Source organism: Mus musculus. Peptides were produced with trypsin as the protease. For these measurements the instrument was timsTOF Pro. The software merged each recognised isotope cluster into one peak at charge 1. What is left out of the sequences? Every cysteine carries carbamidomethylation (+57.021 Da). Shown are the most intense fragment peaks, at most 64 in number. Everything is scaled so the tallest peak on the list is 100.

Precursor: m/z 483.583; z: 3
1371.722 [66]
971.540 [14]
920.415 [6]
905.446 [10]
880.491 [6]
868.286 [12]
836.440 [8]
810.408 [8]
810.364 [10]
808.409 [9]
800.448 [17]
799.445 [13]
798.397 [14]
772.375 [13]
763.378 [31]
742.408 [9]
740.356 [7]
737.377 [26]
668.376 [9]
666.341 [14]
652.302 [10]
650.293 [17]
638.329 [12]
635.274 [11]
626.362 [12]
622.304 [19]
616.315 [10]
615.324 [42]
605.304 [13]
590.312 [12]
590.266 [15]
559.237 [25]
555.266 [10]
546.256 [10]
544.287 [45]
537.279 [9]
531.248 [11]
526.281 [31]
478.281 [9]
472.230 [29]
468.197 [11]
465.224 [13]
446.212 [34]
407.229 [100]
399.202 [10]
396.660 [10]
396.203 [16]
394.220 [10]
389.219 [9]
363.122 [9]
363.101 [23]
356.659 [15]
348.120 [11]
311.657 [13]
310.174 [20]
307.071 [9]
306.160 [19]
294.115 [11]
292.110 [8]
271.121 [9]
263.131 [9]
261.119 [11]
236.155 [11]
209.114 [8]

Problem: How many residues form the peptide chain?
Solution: The peptide is 13 residues long.

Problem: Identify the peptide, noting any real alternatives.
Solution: PHAGTWLAAHPYK (99%)

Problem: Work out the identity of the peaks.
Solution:
407.229 → y3
544.287 → y4
615.324 → y5
446.212 → b5-H2O
763.378 → b7
310.174 → y2
306.160 → b3
650.293 → b6
799.445 → y7
905.446 → b9
389.219 → y3-H2O

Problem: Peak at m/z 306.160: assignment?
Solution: m/z 306.160 is labelled b3, which refers to the first 3 residues (PHA), charge 1+.